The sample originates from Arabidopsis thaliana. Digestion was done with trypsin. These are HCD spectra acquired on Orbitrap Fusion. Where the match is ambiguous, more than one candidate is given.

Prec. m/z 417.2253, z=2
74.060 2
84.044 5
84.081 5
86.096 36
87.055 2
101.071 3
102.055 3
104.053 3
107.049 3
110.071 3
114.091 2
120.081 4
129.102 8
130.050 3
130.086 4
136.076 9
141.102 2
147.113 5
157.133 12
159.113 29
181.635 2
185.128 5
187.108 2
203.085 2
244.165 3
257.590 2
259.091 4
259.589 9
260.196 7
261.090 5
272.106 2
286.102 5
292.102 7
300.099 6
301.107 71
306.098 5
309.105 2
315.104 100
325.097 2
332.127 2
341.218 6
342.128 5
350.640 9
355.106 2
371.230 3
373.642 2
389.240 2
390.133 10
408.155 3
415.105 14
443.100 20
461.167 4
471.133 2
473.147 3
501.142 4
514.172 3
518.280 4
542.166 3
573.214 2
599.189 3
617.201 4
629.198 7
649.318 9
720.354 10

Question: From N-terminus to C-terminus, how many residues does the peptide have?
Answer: 7 residues.

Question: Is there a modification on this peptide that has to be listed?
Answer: No, none.

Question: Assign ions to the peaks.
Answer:
84.044 E-H2O immonium
84.081 K-NH3 immonium
86.096 L/I immonium
102.055 E immonium
104.053 M immonium
129.102 y1-H2O
130.086 y1-NH3
147.113 y1
157.133 a2
185.128 b2
260.196 y2
371.230 y3-H2O
389.240 y3
518.280 y4
649.318 y5
720.354 y6

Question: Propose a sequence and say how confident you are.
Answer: {"LAMEEIK": "secure, 98%"}